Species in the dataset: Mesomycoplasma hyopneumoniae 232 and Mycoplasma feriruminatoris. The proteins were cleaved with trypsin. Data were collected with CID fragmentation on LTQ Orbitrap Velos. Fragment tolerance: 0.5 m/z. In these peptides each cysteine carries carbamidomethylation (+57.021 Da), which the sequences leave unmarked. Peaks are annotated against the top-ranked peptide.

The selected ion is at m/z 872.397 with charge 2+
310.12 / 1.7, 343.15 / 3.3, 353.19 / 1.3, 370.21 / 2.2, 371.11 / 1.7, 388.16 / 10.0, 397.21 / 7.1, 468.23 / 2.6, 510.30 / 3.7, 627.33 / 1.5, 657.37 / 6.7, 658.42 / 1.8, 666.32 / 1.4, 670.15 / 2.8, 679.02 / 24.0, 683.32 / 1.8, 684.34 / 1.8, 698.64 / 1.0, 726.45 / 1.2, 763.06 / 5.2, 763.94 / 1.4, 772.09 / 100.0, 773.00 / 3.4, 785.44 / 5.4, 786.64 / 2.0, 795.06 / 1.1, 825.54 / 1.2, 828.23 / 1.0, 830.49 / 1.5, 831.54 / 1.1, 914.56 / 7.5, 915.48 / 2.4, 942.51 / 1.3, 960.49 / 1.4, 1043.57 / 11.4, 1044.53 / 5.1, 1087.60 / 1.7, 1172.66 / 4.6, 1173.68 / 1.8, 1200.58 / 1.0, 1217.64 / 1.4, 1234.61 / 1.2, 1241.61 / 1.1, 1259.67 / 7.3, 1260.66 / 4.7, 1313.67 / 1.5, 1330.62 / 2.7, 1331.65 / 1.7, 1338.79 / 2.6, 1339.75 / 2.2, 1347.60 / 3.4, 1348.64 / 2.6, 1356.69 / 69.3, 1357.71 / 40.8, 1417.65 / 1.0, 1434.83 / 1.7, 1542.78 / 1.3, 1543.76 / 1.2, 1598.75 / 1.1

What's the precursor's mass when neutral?
M = (m/z − 1.00728) × 2 = 1742.779 Da.

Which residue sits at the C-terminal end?
Lysine, K.

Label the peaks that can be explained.
* 397.21 = y(3)+
* 510.30 = y(4)+
* 657.37 = y(5)+
* 785.44 = y(6)+
* 914.56 = y(7)+
* 1043.57 = y(8)+
* 1172.66 = y(9)+
* 1259.67 = y(10)+
* 1356.69 = y(11)+
* 679.02 = y(11)++
* 772.09 = y(12)++
* 388.16 = b(3)+
* 1347.60 = b(11)+
* 1338.79 = y(11)-H2O+
* 763.06 = y(12)-H2O++
* 370.21 = b(3)-H2O+
* 468.23 = b(4)-NH3+
* 1330.62 = b(11)-NH3+
* 658.42 = y(5)+ isotope
* 786.64 = y(6)+ isotope
* 915.48 = y(7)+ isotope
* 1044.53 = y(8)+ isotope
* 1173.68 = y(9)+ isotope
* 1260.66 = y(10)+ isotope
* 1331.65 = b(11)-NH3+ isotope
* 1339.75 = y(11)-H2O+ isotope
* 1348.64 = b(11)+ isotope
* 1357.71 = y(11)+ isotope

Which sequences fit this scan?
- SNWPSEEEQFLSYK (0.99)

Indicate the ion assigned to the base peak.
Identity of m/z 772.09: y(12)++ - the last 12 residues (WPSEEEQFLSYK), charge 2+.

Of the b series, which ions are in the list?
b3 and b11.